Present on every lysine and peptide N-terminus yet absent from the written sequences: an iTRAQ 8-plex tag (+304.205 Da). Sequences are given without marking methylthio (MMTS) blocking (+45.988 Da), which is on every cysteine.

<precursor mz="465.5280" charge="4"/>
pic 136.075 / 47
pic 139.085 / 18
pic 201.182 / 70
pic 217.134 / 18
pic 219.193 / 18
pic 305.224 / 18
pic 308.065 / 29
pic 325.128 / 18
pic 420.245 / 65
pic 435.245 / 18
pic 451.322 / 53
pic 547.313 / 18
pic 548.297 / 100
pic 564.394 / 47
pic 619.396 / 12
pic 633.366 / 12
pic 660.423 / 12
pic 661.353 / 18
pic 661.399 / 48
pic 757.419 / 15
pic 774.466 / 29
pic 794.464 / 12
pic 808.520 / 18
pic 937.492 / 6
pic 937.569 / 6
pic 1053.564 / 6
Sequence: DQLLYNPFLK - 99%
Molecular formula: C74[13C]14H139N19[15N]2O22 | Theoretical neutral mass: 1858.0814 Da | Precursor error: +0.8 ppm | Explained intensity: 49% | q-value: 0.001 | Residues whose order the peaks leave open: Y5-N6, P7-F8
Peak labels:
- b2, 548.297
- b1, 420.245
- y1, 451.322
- y2, 564.394
- immonium Y, 136.075
- b4, 774.466
- y4, 808.520

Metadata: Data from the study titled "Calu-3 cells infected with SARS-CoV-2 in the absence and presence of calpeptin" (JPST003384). Species sampled: Homo sapiens. The peptides come from proteins digested with trypsin. Measurements were performed with TripleTOF 5600 as the instrument.